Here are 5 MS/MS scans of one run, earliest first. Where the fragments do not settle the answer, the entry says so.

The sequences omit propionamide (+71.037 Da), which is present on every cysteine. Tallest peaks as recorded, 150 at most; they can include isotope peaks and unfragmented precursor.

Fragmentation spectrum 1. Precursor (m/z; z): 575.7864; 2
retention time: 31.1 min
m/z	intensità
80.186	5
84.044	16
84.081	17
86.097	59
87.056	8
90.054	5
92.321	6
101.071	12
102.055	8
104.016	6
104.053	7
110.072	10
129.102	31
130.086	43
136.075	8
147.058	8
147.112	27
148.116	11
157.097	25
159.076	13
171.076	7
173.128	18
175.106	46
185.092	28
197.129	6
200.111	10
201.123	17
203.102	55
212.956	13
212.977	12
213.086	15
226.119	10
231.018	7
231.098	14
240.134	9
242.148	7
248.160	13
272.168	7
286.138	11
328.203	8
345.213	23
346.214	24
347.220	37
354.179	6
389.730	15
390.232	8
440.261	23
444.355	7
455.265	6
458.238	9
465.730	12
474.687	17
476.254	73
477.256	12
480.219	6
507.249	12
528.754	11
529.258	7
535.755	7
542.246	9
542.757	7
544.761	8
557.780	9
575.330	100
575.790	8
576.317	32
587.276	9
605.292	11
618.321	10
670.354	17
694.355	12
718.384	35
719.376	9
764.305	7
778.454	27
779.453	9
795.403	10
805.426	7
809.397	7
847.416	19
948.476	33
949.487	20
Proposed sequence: TTTELEPMTK 0.99
Monoisotopic mass: 1149.5587 Da; Protein's organism: Bos taurus
Assignments:
- 476.254: y4
- 86.097: imm. L/I
- 203.102: b2
- 175.106: a2
- 130.086: y1-NH3
- 718.384: y6
- 948.476: y8
- 129.102: y1-H2O
- 185.092: b2-H2O
- 147.112: y1
- 949.487: y8 13C
- 847.416: y7
- 84.081: imm. K-NH3
- 84.044: imm. E-H2O
- 213.086: int TE-H2O
- 231.098: int TE
- 248.160: y2
- 477.256: y4 13C
- 465.730: y8-H2O^2+
- 286.138: b3-H2O
- 605.292: y5
- 458.238: y4-H2O
- 587.276: y5-H2O
- 575.790: parent^2+
- 102.055: imm. E
- 104.053: imm. M

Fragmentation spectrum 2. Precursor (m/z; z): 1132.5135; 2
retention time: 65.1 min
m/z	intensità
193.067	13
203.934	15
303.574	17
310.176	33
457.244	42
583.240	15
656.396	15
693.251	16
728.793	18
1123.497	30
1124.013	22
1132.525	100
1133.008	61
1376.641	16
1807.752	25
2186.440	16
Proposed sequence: EAETDNLDHYTNAYAVFYK 0.60
Assignments:
- 457.244: y3
- 310.176: y2
- 1123.497: parent-H2O^2+
- 1807.752: b16
- 1124.013: parent-NH3^2+
- 728.793: b13-H2O^2+
- 1376.641: y11

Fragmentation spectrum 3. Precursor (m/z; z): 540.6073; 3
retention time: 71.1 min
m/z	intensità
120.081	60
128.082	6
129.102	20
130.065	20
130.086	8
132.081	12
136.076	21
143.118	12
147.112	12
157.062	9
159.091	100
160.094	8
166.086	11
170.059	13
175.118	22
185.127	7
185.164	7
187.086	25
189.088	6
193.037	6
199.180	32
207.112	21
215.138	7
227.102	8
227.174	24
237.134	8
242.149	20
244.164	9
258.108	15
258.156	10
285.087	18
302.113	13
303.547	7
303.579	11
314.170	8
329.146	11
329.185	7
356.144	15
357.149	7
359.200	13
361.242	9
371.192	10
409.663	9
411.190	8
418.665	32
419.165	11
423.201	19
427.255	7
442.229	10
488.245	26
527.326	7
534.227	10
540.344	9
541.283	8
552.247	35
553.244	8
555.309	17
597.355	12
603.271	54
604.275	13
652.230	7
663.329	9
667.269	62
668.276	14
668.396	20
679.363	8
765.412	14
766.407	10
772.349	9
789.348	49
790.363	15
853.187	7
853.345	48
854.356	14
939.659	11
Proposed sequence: LLIQEAVWDETM[Oxidation]R 0.99
Monoisotopic mass: 1618.8025 Da; Protein's organism: Bos taurus
Assignments:
- 159.091: imm. W
- 667.269: y5
- 603.271: y5-CH4SO
- 789.348: y6-CH4SO
- 853.345: y6
- 552.247: y4
- 199.180: a2
- 418.665: y6-NH3^2+
- 488.245: y4-CH4SO
- 227.174: b2
- 175.118: y1
- 668.396: b6
- 423.201: y3
- 668.276: y5 13C
- 604.275: y5-CH4SO 13C
- 359.200: y3-CH4SO
- 597.355: b5
- 329.146: int QEA
- 419.165: y6-NH3^2+ 13C
- 371.192: int IQE
- 442.229: int IQEA
- 258.156: y2-CH4SO
- 534.227: y4-H2O
- 160.094: imm. W 13C

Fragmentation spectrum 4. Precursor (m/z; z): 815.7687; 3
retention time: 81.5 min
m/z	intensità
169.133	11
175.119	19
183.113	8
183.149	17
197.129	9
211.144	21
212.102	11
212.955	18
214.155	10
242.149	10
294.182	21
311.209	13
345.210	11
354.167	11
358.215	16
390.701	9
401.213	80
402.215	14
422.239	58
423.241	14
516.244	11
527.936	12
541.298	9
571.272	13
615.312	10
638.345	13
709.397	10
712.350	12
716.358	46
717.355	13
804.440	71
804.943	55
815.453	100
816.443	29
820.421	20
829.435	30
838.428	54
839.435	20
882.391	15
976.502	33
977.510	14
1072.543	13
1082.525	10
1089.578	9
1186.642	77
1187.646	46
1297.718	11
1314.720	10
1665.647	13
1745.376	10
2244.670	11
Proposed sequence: QLEAEPGLPPVQPLFITVDPER 0.99
Monoisotopic mass: 2444.2951 Da; Protein's organism: Bos taurus
Assignments:
- 401.213: y3
- 1186.642: y10
- 804.440: y14^2+
- 422.239: int PPVQ
- 804.943: y14^2+ 13C
- 838.428: b8
- 716.358: y6
- 1187.646: y10 13C
- 976.502: y8
- 829.435: y7
- 211.144: int LP
- 294.182: int PPV
- 820.421: b8-H2O
- 839.435: b8 13C
- 175.119: y1
- 183.149: int LP-CO
- 358.215: int PLF
- 977.510: y8 13C
- 423.241: int PPVQ 13C
- 402.215: y3 13C
- 571.272: b5
- 717.355: y6 13C
- 169.133: int PV-CO
- 354.167: b3-NH3
- 516.244: y4
- 214.155: a2
- 615.312: y5
- 242.149: b2
- 1314.720: y11
- 1089.578: y9
- 197.129: int PV

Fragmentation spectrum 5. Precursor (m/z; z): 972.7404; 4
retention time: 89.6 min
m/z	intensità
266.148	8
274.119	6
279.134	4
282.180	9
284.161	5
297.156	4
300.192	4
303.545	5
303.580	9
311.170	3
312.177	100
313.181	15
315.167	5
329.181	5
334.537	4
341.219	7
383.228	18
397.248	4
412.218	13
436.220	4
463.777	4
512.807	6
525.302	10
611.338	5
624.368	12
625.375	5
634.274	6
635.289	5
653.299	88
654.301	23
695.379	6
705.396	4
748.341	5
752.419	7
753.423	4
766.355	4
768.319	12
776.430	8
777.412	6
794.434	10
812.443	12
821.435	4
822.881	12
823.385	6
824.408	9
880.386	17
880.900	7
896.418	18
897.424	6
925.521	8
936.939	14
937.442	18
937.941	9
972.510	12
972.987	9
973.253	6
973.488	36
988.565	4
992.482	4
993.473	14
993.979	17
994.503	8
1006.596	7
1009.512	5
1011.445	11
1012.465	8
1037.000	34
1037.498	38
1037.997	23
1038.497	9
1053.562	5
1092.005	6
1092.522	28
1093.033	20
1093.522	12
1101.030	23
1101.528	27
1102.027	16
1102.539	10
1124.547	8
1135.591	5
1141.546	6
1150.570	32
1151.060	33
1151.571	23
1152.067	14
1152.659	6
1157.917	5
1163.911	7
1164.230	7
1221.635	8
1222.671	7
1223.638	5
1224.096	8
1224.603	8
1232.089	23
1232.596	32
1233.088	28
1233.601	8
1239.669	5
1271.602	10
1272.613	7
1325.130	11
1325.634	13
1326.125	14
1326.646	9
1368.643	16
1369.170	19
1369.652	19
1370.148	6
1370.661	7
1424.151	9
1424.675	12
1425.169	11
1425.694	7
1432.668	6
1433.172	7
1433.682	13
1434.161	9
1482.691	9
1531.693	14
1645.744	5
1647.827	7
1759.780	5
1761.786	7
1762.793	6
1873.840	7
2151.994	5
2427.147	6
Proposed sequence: VLSTPSVQLVQSWYVQSLLDIMEFLDKDPEDHR 0.99
Monoisotopic mass: 3886.9451 Da; Protein's organism: Bos taurus
Assignments:
- 312.177: y2
- 653.299: y5
- 1037.498: y17^2+ 13C
- 1037.000: y17^2+
- 1232.596: y20^2+ 13C
- 1150.570: y19^2+
- 1233.088: y20^2+ 13C2
- 1092.522: y18-NH3^2+
- 1101.528: y18^2+ 13C
- 1101.030: y18^2+
- 654.301: y5 13C
- 1232.089: y20^2+
- 1037.997: y17^2+ 13C2
- 1093.033: y18-NH3^2+ 13C
- 937.442: y15^2+ 13C
- 383.228: b4-H2O
- 896.418: y7
- 880.386: y14^2+
- 993.979: y16^2+ 13C
- 1368.643: y22^2+
- 1102.027: y18^2+ 13C2
- 313.181: y2 13C
- 1531.693: y12
- 1326.125: y21^2+ 13C2
- 936.939: y15^2+
- 993.473: y16^2+
- 1325.634: y21^2+ 13C
- 412.218: int PSVQ
- 1433.682: y23^2+ 13C2
- 812.443: b8
- 822.881: y13^2+
- 768.319: y6
- 624.368: int PSVQLV
- 1011.445: y8
- 1325.130: y21^2+
- 1271.602: y10
- 794.434: b8-H2O
- 525.302: int PSVQL
- 1038.497: y17^2+ 13C3
- 1424.151: y23-NH3^2+
- 282.180: b3-H2O
- 937.941: y15^2+ 13C2
- 1124.547: y9
- 266.148: int PSV-H2O
- 925.521: b9
- 1433.172: y23^2+ 13C
- 1222.671: b12-NH3
- 1006.596: b10-H2O
- 1272.613: y10 13C
- 341.219: int VQL
- 823.385: y13^2+ 13C
- 897.424: y7 13C
- 1432.668: y23^2+
- 1141.546: y19-H2O^2+
- 1152.659: b11
- 274.119: int SW
- 1092.005: y18-H2O^2+
- 329.181: int QSL
- 625.375: int PSVQLV 13C
- 1759.780: y14
- 284.161: int PSV
- 1239.669: b12
- 315.167: int SVQ
- 635.289: y5-H2O
- 766.355: y12^2+
- 300.192: b3
- 297.156: int SVQ-H2O
- 311.170: int QSL-H2O

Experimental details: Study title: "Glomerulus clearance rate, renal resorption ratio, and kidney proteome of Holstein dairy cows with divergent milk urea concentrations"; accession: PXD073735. In terms of species, the sample is from Bos taurus. Sample details: strain: German Holstein; material: kidney cortex and medulla; medium: total mixed ration, 15% crude protein. Digestion protease: trypsin. Recorded on Q Exactive HF.